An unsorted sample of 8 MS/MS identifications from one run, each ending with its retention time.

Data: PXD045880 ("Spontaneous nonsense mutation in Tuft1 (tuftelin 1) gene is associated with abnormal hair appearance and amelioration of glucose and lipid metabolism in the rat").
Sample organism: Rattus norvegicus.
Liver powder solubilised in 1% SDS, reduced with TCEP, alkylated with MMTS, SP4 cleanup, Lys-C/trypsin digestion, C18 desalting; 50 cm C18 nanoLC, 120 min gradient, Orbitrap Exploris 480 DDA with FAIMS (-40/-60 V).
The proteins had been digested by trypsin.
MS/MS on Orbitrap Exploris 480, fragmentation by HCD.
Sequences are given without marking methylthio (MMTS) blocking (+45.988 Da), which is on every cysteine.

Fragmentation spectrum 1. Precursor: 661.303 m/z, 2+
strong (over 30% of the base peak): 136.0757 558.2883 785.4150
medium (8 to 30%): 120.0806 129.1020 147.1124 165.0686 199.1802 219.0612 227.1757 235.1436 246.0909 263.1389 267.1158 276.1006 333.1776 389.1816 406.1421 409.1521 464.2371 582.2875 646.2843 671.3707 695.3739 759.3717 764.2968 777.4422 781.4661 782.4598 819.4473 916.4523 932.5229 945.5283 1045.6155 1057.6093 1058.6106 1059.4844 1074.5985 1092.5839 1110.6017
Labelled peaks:
147.1124: y1 +K
333.1776: y3 +GE
558.2883: y5 +PQ
671.3707: y6 +L
785.4150: y7 +N
916.4523: y8 +M
406.1421: b3 +(pyro)-QMY
129.1020: y1-H2O
409.1521: int YMN
136.0757: imm Y
Proposed sequence: (pyro)-QMYMNLPQGEK (prob. 99%)
tR = 81.1 min

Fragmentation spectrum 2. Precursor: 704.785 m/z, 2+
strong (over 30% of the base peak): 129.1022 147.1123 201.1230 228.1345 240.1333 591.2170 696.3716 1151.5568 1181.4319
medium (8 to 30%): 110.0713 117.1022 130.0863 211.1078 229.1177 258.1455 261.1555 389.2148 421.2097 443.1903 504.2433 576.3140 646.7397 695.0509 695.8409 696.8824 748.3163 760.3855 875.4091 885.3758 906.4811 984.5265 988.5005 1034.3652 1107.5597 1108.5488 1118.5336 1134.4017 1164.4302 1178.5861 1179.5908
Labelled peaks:
147.1123: y1 +K
389.2148: y3 +NQ
504.2433: y4 +D
748.3163: y6 +ED
885.3758: y7 +H
443.1903: y7^2+
1034.3652: y8 +C
1181.4319: y9 +F
591.2170: y9^2+
228.1345: b2 +VQ
1134.4017: b9
129.1022: y1-H2O
130.0863: y1-NH3
258.1455: y2-NH3
1164.4302: y9-NH3
646.7397: y10-NH3^2+
211.1078: b2-NH3
110.0713: imm H
Proposed sequence: VQFCHEDDNQK (prob. 99%)
tR = 32.5 min

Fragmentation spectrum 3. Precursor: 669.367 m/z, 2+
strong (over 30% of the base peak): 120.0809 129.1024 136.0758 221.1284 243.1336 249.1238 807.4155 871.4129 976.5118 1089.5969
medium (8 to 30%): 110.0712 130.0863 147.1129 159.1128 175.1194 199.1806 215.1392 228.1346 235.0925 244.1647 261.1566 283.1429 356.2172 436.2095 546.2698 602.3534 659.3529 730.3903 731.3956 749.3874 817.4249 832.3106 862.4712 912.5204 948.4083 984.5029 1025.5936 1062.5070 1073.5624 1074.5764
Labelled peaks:
147.1129: y1 +K
261.1566: y2 +N
602.3534: y5 +DLL
749.3874: y6 +M(ox)
862.4712: y7 +L
976.5118: y8 +N
1089.5969: y9 +L
249.1238: b2 +TF
129.1024: y1-H2O
130.0863: y1-NH3
912.5204: y8-CH4SO
1025.5936: y9-CH4SO
221.1284: a2
228.1346: int LN
120.0809: imm F
Proposed sequence: TFLNLM(ox)DLLNK (prob. 90%)
tR = 107.1 min

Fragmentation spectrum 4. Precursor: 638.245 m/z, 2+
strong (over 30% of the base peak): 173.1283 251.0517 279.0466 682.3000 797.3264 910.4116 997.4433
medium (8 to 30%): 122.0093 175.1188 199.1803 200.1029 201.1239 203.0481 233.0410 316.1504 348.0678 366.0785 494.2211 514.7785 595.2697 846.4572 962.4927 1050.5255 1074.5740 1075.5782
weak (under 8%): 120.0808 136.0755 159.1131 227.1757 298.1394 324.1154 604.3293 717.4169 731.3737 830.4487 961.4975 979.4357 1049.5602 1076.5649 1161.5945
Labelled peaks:
175.1188: y1 +R
324.1154: y2 +C
494.2211: y4 +GL
595.2697: y5 +T
298.1394: y5^2+
682.3000: y6 +S
797.3264: y7 +D
910.4116: y8 +L
997.4433: y9 +S
279.0466: b2 +CE
366.0785: b3 +S
979.4357: y9-H2O
348.0678: b3-H2O
122.0093: a1
251.0517: a2
173.1283: int SL-CO
201.1239: int SL
316.1504: int SLD
Proposed sequence: CESLDSTGLCR (prob. 99%)
tR = 73.6 min

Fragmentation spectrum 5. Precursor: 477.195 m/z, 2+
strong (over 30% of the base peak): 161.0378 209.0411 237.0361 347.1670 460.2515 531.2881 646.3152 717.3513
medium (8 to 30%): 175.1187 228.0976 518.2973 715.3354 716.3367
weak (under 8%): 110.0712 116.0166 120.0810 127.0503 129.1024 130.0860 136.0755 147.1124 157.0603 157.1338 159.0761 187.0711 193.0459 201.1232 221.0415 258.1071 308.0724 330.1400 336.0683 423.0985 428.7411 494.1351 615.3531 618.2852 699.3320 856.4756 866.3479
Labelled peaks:
175.1187: y1 +R
347.1670: y3 +GD
460.2515: y4 +L
531.2881: y5 +A
646.3152: y6 +D
717.3513: y7 +A
866.3479: y8 +C
237.0361: b2 +SC
308.0724: b3 +A
423.0985: b4 +D
494.1351: b5 +A
330.1400: y3-NH3
209.0411: a2
159.0761: int AD-CO
187.0711: int AD
193.0459: int CA-CO
221.0415: int CA
258.1071: int ADA
336.0683: int CAD
Proposed sequence: SCADALGDR (prob. 99%)
tR = 41.9 min

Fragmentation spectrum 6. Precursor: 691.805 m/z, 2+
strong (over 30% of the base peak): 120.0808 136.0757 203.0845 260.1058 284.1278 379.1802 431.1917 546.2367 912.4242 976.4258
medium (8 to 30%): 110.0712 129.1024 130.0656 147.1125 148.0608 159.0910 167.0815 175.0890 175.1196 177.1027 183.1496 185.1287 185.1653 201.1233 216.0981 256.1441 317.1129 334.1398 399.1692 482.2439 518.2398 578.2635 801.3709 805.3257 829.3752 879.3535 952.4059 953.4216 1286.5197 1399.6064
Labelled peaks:
148.0608: y1 +E
334.1398: y2 +W
431.1917: y3 +P
578.2635: y4 +F
976.4258: y8
203.0845: b2 +MA
260.1058: b3 +G
805.3257: b8
952.4059: b9 +F
912.4242: y8-CH4SO
175.0890: a2
399.1692: int PPGM(ox)
546.2367: int PPGM(ox)F
120.0808: imm F
159.0910: imm W
Proposed sequence: MAGFPPGM(ox)FPWE (prob. 98%)
tR = 123.3 min

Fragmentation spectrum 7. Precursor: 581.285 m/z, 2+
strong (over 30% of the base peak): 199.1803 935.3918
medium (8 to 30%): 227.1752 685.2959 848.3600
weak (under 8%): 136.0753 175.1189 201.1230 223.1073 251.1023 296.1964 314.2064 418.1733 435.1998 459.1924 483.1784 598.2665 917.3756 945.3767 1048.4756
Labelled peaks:
175.1189: y1 +R
435.1998: y3 +ME
598.2665: y4 +Y
685.2959: y5 +S
848.3600: y6 +Y
935.3918: y7 +S
1048.4756: y8 +I
227.1752: b2 +LI
314.2064: b3 +S
418.1733: y3-NH3
917.3756: y7-H2O
459.1924: y7-H2O^2+
296.1964: b3-H2O
199.1803: a2
201.1230: int IS
223.1073: int SY-CO
251.1023: int SY
136.0753: imm Y
Proposed sequence: LISYSYMER (prob. 99%)
tR = 56.4 min

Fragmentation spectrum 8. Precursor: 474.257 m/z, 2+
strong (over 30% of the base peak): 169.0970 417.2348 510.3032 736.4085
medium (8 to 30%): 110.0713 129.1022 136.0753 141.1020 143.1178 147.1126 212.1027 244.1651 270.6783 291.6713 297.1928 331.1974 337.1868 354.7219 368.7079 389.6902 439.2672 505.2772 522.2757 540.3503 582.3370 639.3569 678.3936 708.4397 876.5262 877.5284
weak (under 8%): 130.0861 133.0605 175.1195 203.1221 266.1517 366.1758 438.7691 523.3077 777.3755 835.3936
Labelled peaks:
175.1195: y1 +R
582.3370: y5
291.6713: y5^2+
639.3569: y6 +G
736.4085: y7 +P
368.7079: y7^2+
417.2348: y8^2+ +P
212.1027: b3 +GGP
366.1758: b5 +PG
Proposed sequence: GGPPGPPVNR (prob. 99%)
tR = 27.8 min